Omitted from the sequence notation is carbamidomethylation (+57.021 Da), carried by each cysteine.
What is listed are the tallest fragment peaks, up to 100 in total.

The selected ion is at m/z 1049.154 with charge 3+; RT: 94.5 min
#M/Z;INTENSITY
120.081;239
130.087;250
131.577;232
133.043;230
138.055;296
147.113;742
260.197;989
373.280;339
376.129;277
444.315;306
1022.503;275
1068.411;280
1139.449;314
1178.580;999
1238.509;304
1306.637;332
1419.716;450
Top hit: FGADVTCGEMAVCTNLLQGQM[+15.9949]SEWALLK
Match probability: 90%
Calculated mass: 3144.4389 Da
Cleavages seen: 10 of 27
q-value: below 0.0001
Protein match: tRNA-dihydrouridine(47) synthase [NAD(P)(+)]-like (Dus3l, Q91XI1)
Residues: 314-341
Species: Mus musculus
Stretches of unproven order: F1-M10, C13-L16, G19-W24
Labelled peaks: 120.081 imm. F; 130.087 y_1-NH3; 133.043 imm. C(cam); 147.113 y_1; 260.197 y_2; 373.280 y_3; 376.129 CTN internal; 444.315 y_4; 1068.411 b_10; 1139.449 b_11; 1178.580 y_10; 1238.509 b_12; 1306.637 y_11; 1419.716 y_12

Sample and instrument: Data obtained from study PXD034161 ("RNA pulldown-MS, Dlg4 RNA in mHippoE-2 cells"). The sample was sourced from Mus musculus. Sample details: strain: mHippoE-2; material: hippocampal cell line lysate; extract: RNA pulldown, streptavidin-agarose, biotin elution. Proteins were proteolysed with trypsin. The peptides were measured on Q Exactive HF.